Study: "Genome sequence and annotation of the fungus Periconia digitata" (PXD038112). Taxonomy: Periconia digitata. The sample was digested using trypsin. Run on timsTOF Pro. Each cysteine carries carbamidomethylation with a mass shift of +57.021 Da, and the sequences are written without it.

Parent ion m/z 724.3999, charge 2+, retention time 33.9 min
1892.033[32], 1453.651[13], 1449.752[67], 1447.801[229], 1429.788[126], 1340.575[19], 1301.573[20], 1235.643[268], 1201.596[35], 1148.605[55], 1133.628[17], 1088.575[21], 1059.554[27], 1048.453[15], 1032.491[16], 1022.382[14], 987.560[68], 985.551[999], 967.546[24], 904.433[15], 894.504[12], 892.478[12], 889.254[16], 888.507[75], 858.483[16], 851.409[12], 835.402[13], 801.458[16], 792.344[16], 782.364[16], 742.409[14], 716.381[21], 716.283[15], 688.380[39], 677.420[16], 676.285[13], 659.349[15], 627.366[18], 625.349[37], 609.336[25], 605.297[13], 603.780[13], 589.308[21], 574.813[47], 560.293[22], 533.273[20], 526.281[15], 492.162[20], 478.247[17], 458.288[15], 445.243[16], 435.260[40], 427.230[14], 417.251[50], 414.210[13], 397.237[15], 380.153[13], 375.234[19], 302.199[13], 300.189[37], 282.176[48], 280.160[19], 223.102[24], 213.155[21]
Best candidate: LVSYPSLVEVVDK (confidence 0.99)
Mods: none | Elemental formula: C67H110N14O21 | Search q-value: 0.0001 | From protein: Peroxisomal hydratase-dehydrogenase-epimerase (PDIGIT_LOCUS10163, A0A9W4XTI1) | Position in protein: 712-724 | Species: Periconia digitata | Residues the ladder does not order: L1-V2, E9-K13
Peaks accounted for: 213.155 is b(2); 282.176 is b(3)-18; 300.189 is b(3); 445.243 is b(4)-18; 526.281 is PSLVE internal; 560.293 is b(5); 574.813 is y(10)^2; 589.308 is y(5); 625.349 is PSLVEV internal; 659.349 is y(12)-17^2; 688.380 is y(6); 742.409 is b(7)-18; 801.458 is y(7); 888.507 is y(8); 967.546 is y(9)-18; 985.551 is y(9); 1148.605 is y(10); 1235.643 is y(11)